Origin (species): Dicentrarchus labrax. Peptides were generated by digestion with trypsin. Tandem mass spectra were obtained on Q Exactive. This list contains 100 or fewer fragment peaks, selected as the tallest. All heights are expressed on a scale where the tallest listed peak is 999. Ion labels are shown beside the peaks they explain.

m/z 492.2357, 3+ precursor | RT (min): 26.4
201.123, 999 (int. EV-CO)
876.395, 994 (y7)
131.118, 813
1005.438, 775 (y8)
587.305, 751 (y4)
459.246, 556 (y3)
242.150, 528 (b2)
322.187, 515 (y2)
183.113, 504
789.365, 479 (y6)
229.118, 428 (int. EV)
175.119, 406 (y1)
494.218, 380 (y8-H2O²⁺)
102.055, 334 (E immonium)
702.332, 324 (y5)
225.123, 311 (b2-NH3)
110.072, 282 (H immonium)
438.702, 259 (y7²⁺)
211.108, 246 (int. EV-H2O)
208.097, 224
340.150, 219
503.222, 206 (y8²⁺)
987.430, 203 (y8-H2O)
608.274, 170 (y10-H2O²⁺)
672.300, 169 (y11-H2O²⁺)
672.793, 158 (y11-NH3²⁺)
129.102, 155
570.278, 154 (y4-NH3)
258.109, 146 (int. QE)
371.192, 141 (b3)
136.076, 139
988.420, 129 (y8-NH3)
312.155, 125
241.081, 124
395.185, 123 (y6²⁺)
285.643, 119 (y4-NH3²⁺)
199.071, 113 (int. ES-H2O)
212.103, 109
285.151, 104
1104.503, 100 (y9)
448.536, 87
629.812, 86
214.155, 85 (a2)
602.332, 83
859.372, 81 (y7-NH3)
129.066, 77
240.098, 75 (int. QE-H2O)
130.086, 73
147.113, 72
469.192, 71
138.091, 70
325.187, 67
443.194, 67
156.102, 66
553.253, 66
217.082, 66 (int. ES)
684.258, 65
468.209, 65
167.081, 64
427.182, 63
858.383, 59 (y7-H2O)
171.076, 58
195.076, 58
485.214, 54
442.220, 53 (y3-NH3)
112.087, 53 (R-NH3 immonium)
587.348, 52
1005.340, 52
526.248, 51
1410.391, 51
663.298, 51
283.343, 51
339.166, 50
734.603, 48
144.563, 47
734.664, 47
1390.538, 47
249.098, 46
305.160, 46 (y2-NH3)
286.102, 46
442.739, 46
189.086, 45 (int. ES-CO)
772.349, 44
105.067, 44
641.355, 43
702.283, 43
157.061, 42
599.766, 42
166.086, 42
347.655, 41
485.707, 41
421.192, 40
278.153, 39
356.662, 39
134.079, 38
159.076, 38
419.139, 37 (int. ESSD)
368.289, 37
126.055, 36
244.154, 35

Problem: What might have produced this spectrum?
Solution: LQEVESSDQHFR (99%)

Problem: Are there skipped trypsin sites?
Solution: None.

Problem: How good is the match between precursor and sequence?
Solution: The theoretical m/z is 492.2355, which gives an error of +0.3 ppm.